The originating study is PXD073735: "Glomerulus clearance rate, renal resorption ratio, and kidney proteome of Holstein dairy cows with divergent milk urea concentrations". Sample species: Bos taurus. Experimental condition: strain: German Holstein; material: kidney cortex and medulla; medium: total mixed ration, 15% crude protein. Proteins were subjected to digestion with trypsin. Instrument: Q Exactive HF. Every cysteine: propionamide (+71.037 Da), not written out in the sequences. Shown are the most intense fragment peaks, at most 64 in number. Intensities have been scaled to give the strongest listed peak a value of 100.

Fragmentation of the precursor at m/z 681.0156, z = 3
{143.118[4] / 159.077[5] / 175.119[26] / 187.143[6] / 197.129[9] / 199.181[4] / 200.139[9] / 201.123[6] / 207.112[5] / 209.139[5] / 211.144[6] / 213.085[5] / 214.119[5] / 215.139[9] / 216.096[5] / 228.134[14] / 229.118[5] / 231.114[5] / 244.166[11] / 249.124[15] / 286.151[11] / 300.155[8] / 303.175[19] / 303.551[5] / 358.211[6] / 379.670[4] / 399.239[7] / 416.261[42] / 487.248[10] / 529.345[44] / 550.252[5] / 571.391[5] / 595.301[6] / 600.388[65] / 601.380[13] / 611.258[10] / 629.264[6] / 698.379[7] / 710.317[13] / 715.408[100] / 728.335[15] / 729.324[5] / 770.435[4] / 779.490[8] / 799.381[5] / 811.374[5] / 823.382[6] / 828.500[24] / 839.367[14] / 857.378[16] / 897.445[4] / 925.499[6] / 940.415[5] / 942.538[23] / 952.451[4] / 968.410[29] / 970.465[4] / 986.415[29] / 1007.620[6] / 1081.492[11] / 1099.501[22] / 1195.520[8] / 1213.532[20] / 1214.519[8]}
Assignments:
- 175.119: y1 +R
- 303.175: y2 +Q
- 416.261: y3 +I
- 529.345: y4 +L
- 600.388: y5 +A
- 715.408: y6 +D
- 358.211: y6²⁺
- 828.500: y7 +L
- 942.538: y8 +N
- 629.264: b5
- 728.335: b6 +V
- 857.378: b7 +E
- 986.415: b8 +E
- 1099.501: b9 +L
- 550.252: b9²⁺
- 1213.532: b10 +N
- 286.151: y2-NH3
- 399.239: y3-NH3
- 698.379: y6-NH3
- 925.499: y8-NH3
- 611.258: b5-H2O
- 710.317: b6-H2O
- 839.367: b7-H2O
- 968.410: b8-H2O
- 1081.492: b9-H2O
- 1195.520: b10-H2O
- 249.124: a2
- 200.139: internal LN-CO
- 201.123: internal VE-CO
- 216.096: internal NT
- 228.134: internal LN
- 229.118: internal VE
- 300.155: internal LDA
Rank 1: EFNTHVEELNLDALIQR - 99%
Calculated mass: 2040.0276 Da
Mass error: -1.3 ppm
Bonds covered: 12 of 16
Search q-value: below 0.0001
Protein: Regulator of microtubule dynamics protein 2 (RMDN2, Q2TBQ7)